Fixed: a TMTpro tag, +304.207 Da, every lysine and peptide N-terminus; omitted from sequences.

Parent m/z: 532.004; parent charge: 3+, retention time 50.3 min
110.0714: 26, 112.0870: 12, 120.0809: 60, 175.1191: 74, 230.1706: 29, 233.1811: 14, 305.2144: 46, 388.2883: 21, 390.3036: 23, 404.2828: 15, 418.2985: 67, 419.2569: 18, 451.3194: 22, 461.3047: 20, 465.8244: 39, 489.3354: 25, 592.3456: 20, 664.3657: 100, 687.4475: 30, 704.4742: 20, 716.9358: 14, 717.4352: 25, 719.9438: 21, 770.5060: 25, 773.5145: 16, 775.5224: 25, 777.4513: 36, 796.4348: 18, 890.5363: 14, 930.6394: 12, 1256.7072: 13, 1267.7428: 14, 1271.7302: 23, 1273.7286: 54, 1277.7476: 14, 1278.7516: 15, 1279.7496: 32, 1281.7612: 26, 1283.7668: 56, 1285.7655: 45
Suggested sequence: LMDLLPKR
Posterior probability: 99%
Close rivals: none
Mods: only the fixed ones | Explained intensity: 40% | Cleavages seen: 5 of 7 | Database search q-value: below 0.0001 | Species: Homo sapiens | Residues whose order the peaks leave open: M2-D3, P6-K7
Fragment annotation: 175.1191 [y1], 704.4742 [y3], 930.6394 [y5], 465.8244 [y5++], 418.2985 [b1], 664.3657 [b3], 777.4513 [b4], 890.5363 [b5], 687.4475 [y3-NH3], 390.3036 [a1], 112.0870 [imm R-NH3], 305.2144 [tag ion]

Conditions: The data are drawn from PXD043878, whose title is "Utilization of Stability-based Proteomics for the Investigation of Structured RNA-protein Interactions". Organism of origin: Homo sapiens. The digest was prepared with trypsin. Acquisition details: instrument Orbitrap Exploris 480, fragmentation HCD.